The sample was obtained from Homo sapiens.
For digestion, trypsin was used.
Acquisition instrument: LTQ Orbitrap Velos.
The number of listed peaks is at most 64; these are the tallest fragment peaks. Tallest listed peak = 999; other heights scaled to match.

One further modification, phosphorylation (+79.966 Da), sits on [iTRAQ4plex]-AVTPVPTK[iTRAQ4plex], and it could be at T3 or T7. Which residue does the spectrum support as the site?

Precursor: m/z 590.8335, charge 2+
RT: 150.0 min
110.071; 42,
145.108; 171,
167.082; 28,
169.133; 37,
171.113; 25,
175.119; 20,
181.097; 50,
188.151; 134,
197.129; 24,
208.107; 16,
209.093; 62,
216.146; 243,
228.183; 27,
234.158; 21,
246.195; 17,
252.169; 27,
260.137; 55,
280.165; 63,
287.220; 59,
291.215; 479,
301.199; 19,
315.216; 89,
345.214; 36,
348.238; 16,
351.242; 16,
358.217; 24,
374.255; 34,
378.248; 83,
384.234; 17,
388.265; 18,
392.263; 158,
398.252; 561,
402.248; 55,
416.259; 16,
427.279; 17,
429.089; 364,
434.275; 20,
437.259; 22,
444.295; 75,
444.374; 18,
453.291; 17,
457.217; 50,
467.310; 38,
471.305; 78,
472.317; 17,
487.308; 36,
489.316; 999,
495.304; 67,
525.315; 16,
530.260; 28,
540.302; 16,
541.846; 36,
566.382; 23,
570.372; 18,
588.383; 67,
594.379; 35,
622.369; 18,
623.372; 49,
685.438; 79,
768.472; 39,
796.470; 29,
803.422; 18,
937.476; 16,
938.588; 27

Modification site T3, peptide [iTRAQ4plex]-AVT[Phospho]PVPTK[iTRAQ4plex]. Putting the modification on T3 matches y2 at 392.263, y3 at 489.316 and y5 at 685.438; putting it on T7 does not.

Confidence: confident, 99%
Fragment matches: 489.316 [y3], 398.252 [b3-H3PO4], 291.215 [y1], 216.146 [b1], 145.108 [whole tag], 392.263 [y2], 188.151 [a1], 315.216 [b2], 685.438 [y5], 471.305 [y3-H2O], 495.304 [b4-H3PO4], 588.383 [y4], 287.220 [a2], 768.472 [y6-H3PO4], 169.133 [internal PV-CO], 541.846 [prec-H3PO4++], 594.379 [b5-H3PO4], 374.255 [y2-H2O], 197.129 [internal PV], 434.275 [y7-H3PO4++], 570.372 [y4-H2O]